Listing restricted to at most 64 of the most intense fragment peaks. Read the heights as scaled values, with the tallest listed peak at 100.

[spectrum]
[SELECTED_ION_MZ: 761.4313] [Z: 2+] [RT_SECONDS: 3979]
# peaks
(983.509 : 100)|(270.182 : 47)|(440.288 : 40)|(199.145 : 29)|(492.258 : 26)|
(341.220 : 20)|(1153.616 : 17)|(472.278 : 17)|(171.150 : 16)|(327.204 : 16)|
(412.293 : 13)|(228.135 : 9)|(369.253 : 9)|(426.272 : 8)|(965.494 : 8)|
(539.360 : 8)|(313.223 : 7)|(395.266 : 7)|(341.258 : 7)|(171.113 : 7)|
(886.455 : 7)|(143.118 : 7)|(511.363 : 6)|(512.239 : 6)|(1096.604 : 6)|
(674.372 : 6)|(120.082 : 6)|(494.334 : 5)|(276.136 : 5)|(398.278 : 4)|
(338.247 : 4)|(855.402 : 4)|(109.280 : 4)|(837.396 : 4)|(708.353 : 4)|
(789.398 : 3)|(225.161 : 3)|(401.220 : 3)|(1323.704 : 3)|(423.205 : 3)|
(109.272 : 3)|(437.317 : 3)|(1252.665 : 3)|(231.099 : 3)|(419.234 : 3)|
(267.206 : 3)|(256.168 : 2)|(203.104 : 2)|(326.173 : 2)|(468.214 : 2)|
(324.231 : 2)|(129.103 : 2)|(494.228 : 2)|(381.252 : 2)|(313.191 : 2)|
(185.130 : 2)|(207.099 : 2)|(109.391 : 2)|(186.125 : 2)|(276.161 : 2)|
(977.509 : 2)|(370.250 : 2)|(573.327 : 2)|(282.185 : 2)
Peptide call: VVAVGLPPDTTPVEK [99%]
Mods: none
Intensity explained: 71%
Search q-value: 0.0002
Neutral mass: 1520.848 Da
Stretches of unproven order: P12-K15
Peak labels: 129.103 -> y1-H2O | 143.118 -> int VA-CO | 171.113 -> int VA | 171.150 -> a2 | 199.145 -> b2 | 203.104 -> int TT | 228.135 -> int AVG | 270.182 -> b3 | 326.173 -> int PVE | 327.204 -> int VAVG | 341.220 -> int AVGL | 341.258 -> a4 | 369.253 -> b4 | 398.278 -> a5 | 426.272 -> b5 | 472.278 -> y4 | 492.258 -> y9^2+ | 511.363 -> a6 | 512.239 -> int PPDTT | 539.360 -> b6 | 573.327 -> y5 | 674.372 -> y6 | 789.398 -> y7 | 886.455 -> y8 | 965.494 -> y9-H2O | 983.509 -> y9 | 1096.604 -> y10 | 1153.616 -> y11

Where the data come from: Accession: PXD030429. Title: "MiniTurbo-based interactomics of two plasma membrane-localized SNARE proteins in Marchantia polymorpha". Sample origin: Marchantia polymorpha. Digestion of the proteins employed trypsin. The mass spectrometer used was Q Exactive, with HCD as the fragmentation method.